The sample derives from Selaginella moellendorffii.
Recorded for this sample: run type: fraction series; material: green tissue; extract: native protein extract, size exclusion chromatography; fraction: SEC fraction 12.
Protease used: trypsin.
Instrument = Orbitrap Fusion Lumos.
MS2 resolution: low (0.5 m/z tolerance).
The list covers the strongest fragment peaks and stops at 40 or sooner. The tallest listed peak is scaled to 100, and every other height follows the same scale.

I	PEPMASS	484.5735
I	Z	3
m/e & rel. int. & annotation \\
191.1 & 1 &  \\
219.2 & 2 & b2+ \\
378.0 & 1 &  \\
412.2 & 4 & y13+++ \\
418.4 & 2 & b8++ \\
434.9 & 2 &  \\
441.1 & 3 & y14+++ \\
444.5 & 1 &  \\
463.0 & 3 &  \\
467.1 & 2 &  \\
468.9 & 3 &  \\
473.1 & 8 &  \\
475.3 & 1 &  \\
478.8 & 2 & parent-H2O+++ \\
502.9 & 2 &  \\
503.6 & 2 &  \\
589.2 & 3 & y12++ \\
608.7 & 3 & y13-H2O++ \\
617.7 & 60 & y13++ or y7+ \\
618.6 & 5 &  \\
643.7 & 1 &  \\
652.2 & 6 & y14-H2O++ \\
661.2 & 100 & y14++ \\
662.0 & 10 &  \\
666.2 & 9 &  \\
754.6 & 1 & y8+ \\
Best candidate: MSGGDHIHGGTVVGK (prob. 99%)
Modified residues: none
Calculated monoisotopic mass: 1450.6987 Da
Mass error: -0.0 ppm
Bond coverage: 5 of 14
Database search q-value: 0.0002